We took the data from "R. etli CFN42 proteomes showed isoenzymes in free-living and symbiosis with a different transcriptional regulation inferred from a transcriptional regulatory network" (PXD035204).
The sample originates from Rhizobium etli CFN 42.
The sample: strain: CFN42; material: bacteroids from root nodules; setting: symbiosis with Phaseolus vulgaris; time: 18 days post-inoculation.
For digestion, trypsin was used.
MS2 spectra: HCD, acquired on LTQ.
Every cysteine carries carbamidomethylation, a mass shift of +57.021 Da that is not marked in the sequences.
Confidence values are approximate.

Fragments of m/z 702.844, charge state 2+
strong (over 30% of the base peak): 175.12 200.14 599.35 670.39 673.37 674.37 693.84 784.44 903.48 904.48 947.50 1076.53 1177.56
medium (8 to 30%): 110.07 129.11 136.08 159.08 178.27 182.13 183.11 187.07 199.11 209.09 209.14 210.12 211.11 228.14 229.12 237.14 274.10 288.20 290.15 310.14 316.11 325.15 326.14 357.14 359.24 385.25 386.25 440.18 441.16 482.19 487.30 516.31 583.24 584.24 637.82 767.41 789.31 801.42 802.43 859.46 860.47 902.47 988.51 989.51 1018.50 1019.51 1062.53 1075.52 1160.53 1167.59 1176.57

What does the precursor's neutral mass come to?
Neutral mass: 1403.673 Da; formula: (m/z − 1.00728) × 2.

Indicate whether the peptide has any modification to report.
No.

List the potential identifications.
1. QVDDYNAPLVDR | 0.99

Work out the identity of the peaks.
y10 (1177.56), y5 (599.35), y1 (175.12), precursor-H2O++ (693.84), y7 (784.44), y8 (947.50), a2 (200.14), y6 (670.39), b4-NH3 (441.16), y9 (1062.53), b4-H2O (440.18), y2 (290.15), Y immonium (136.08), b2 (228.14), b7-NH3 (789.31), b2-NH3 (211.11), b3-H2O (325.15), b3-NH3 (326.14), b2-H2O (210.12), y10-NH3 (1160.53), y7-NH3 (767.41)

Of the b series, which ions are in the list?
b2.

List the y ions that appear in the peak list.
y1, y2, y5, y6, y7, y8, y9 and y10.